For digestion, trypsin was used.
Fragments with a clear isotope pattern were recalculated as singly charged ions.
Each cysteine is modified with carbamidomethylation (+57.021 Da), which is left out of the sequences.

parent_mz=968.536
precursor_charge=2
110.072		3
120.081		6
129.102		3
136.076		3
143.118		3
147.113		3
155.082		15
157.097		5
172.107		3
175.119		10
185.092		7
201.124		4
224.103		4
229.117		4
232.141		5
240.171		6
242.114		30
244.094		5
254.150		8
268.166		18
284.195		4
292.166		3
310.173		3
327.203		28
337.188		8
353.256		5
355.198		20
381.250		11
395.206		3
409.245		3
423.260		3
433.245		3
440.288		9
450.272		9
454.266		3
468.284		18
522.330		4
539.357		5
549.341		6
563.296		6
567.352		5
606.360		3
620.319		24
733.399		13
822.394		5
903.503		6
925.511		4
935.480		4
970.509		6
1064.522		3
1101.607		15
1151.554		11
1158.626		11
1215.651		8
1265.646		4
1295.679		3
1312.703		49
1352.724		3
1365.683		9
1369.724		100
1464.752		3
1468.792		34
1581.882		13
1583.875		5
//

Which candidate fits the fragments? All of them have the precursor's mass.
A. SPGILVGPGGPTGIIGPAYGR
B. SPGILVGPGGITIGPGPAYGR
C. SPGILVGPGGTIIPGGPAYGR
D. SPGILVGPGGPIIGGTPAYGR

A.

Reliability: 99%
Annotation: imm. Y at 136.076 | internal PG at 155.082 | a2 at 157.097 | y1 at 175.119 | b2 at 185.092 | b3-H2O at 224.103 | y2 at 232.141 | b3 at 242.114 | internal VGP at 254.150 | internal PGI at 268.166 | internal GIL at 284.195 | a4 at 327.203 | b4-H2O at 337.188 | b4 at 355.198 | internal PGIL at 381.250 | y3 at 395.206 | a5 at 440.288 | b5-H2O at 450.272 | b5 at 468.284 | a6 at 539.357 | b6-H2O at 549.341 | y5 at 563.296 | b6 at 567.352 | b7-H2O at 606.360 | y6 at 620.319 | y7 at 733.399 | y9 at 903.503 | y11 at 1101.607 | y12 at 1158.626 | y13 at 1215.651 | y14-NH3 at 1295.679 | y14 at 1312.703 | y15 at 1369.724 | y16 at 1468.792 | y17 at 1581.882